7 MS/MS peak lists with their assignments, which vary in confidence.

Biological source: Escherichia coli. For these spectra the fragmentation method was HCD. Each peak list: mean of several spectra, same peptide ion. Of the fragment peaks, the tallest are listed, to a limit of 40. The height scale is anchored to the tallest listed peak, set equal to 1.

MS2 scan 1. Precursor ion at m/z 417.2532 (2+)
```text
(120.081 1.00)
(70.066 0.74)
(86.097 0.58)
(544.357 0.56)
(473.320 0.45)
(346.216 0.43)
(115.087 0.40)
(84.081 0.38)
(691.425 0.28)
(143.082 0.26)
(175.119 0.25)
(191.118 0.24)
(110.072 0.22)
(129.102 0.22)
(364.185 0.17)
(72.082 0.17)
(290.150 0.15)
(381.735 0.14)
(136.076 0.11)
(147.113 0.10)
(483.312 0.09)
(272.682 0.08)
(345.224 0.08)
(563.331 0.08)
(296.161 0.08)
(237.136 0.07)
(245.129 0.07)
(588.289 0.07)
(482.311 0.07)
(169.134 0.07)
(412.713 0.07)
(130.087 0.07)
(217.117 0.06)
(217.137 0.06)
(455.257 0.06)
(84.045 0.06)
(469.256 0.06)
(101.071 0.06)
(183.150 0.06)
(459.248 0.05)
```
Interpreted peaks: {"K-NH3 immonium": 84.08, "L/I immonium": 86.10, "a2": 115.09, "F immonium": 120.08, "y1-H2O": 129.10, "y1-NH3": 130.09, "b2": 143.08, "y1": 147.11, "y5 2+": 272.68, "b3": 290.15, "y6 2+": 346.22, "y7 2+": 381.74, "y4": 473.32, "y5": 544.36, "y6": 691.43}
Proposed sequence: AAFAGLRK - almost certain, 99%

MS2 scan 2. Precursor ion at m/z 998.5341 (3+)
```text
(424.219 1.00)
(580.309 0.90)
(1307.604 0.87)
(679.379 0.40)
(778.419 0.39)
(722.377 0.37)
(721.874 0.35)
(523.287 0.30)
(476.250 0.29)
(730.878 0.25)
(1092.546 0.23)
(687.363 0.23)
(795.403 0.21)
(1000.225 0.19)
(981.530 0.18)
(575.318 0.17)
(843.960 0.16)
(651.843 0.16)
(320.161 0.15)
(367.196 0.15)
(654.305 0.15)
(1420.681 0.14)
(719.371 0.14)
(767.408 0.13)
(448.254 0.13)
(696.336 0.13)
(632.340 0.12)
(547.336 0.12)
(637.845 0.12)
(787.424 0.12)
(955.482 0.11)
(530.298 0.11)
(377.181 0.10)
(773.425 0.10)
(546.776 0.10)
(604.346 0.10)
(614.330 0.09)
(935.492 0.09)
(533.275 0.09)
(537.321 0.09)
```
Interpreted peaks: {"y5": 537.32}
Proposed sequence: ALHEAIGDIMVSVHTGNGSIDLIIPGVHK - about even, 60%

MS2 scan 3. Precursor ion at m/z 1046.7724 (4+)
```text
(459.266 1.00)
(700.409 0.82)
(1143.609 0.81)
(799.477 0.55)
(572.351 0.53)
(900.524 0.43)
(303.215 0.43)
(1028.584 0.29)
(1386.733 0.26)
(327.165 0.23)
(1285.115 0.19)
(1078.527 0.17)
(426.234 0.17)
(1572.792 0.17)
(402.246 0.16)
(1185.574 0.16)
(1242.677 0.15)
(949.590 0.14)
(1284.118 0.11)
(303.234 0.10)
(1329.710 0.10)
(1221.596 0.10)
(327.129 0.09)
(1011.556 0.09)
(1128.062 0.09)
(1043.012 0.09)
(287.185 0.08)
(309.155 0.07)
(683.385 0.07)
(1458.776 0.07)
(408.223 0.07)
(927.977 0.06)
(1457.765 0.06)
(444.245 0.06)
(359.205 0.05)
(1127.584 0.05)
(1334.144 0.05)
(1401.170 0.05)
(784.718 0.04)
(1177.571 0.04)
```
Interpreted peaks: {"y3": 402.25, "y4": 459.27, "y5": 572.35, "y6-NH3": 683.39, "y6": 700.41, "y7": 799.48, "y8": 900.52, "y9-NH3": 1011.56, "y9": 1028.58, "y10": 1143.61, "b24 2+": 1221.60, "y11": 1242.68, "y12": 1329.71, "y13": 1386.73, "y14": 1457.77, "y14 isotope": 1458.78, "y15": 1572.79}
Proposed sequence: AETTPTTVNGGTVHFKGEVVNAAC(+57.02)AVDAGSVDQTVQLGQVR - highly likely, 90%

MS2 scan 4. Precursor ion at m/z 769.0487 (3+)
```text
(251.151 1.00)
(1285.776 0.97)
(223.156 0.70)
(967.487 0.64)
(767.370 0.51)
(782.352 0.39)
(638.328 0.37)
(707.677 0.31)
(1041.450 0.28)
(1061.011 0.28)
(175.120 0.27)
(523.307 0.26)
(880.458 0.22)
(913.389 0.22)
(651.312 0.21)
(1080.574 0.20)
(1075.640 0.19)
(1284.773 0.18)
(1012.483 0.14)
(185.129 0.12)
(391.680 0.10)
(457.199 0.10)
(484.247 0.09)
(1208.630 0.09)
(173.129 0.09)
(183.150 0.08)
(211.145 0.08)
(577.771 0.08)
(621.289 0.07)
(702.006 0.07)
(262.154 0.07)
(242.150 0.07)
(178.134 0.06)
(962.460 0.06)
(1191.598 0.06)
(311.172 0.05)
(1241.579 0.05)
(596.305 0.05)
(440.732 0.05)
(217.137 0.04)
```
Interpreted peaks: {"y1": 175.12, "b2": 185.13, "y4 2+": 262.15, "y7 2+": 440.73, "internal EAQQ": 457.20, "y8 2+": 484.25, "y10-NH3 2+": 596.31, "y5": 638.33, "internal PPEAQQ": 651.31, "y18 3+": 707.68, "y6": 767.37, "y7": 880.46, "y8": 967.49, "y17 2+": 1012.48, "y18 2+": 1061.01, "y9": 1080.57, "y10-NH3": 1191.60, "y10": 1208.63}
Proposed sequence: ALPPEAQQMMQLSIEN(+0.98)GYKR - almost certain, 99%

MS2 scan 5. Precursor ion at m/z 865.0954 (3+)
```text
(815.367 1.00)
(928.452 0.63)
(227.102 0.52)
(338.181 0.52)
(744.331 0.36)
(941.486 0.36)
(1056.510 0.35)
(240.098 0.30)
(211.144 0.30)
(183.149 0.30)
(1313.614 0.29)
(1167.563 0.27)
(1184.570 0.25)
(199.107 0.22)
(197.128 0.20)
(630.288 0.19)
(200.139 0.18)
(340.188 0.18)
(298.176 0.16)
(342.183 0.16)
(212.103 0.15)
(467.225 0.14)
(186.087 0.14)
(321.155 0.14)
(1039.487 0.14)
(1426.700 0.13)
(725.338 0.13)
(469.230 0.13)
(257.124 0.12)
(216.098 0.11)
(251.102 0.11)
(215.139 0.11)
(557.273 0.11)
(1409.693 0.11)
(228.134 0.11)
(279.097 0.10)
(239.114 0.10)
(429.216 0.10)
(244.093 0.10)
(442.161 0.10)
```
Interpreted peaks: {"internal PI-CO": 183.15, "internal AN": 186.09, "b4-NH3 2+": 197.13, "internal PE-CO": 199.11, "b2": 200.14, "internal PI": 211.14, "internal NP": 212.10, "internal SQ": 216.10, "internal PE": 227.10, "internal QQ": 257.12, "y2-NH3": 321.16, "y2": 338.18, "internal PEL": 340.19, "internal PIM": 342.18, "internal PIMS": 429.22, "y3": 467.23, "internal PELE": 469.23, "internal PIMSQ": 557.27, "y4": 630.29, "internal PELEQQ": 725.34, "y5": 744.33, "y6": 815.37, "y7": 928.45, "b9": 941.49, "y8-NH3": 1039.49, "y8": 1056.51, "y9": 1184.57, "y10": 1313.61, "y11": 1426.70}
Proposed sequence: AKPIMSQANPELEQQIANYEYR - almost certain, 99%

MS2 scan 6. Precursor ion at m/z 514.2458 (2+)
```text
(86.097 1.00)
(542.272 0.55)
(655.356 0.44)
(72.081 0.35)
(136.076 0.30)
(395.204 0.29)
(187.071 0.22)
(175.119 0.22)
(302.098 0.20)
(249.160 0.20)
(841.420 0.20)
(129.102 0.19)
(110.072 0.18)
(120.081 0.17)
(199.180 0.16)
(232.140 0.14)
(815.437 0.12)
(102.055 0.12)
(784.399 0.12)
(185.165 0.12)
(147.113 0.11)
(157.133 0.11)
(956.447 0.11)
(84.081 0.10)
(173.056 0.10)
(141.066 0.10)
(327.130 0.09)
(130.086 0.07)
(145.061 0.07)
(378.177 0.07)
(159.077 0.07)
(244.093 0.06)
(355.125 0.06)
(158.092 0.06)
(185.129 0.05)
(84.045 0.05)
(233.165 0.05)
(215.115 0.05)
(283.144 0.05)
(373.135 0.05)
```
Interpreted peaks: {"E-H2O immonium": 84.05, "L/I immonium": 86.10, "E immonium": 102.06, "F immonium": 120.08, "Y immonium": 136.08, "internal N(+0.98)G-CO": 145.06, "y1-NH3": 158.09, "a2": 159.08, "internal N(+0.98)G": 173.06, "y1": 175.12, "b2": 187.07, "y2-NH3": 215.12, "y2": 232.14, "b3": 244.09, "internal N(+0.98)GE": 302.10, "b4-H2O": 355.13, "b4": 373.14, "y3-NH3": 378.18, "y3": 395.20, "y4": 542.27, "y5": 655.36, "y6": 784.40, "y7": 841.42, "y8": 956.45}
Proposed sequence: AN(+0.98)GELFYGR - almost certain, 99%

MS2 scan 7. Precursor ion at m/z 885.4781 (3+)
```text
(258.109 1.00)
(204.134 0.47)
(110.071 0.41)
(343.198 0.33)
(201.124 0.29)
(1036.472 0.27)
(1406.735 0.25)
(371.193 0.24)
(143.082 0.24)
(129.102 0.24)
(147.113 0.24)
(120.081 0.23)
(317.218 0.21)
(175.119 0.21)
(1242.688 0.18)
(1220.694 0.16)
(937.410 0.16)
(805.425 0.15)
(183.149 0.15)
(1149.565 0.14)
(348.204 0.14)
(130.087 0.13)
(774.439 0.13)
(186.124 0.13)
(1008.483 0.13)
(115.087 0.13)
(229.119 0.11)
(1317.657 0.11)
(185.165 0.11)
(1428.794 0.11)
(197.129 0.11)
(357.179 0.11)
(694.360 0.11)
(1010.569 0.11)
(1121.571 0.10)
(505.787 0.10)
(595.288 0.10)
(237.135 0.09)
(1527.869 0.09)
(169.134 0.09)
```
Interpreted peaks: {"H immonium": 110.07, "a2": 115.09, "y1-H2O": 129.10, "y1-NH3": 130.09, "b2": 143.08, "y1": 147.11, "internal VP-CO": 169.13, "y2-H2O": 186.12, "internal VP": 197.13, "internal VT": 201.12, "y2": 204.13, "internal DI": 229.12, "internal HV": 237.14, "b3": 258.11, "y3": 317.22, "a4": 343.20, "internal PIH": 348.20, "internal EQV": 357.18, "b4": 371.19, "y9 2+": 505.79, "y7": 774.44, "b10": 937.41, "a11": 1008.48, "y9": 1010.57, "b11": 1036.47, "a12": 1121.57, "b12": 1149.57, "y11": 1220.69, "b14-H2O": 1317.66}
Proposed sequence: AADIVADAGMVIVSVPIHVTEQVIGK and a sodium ion in place of a proton (+21.982 Da), position not fixed by the fragments - highly likely, 90%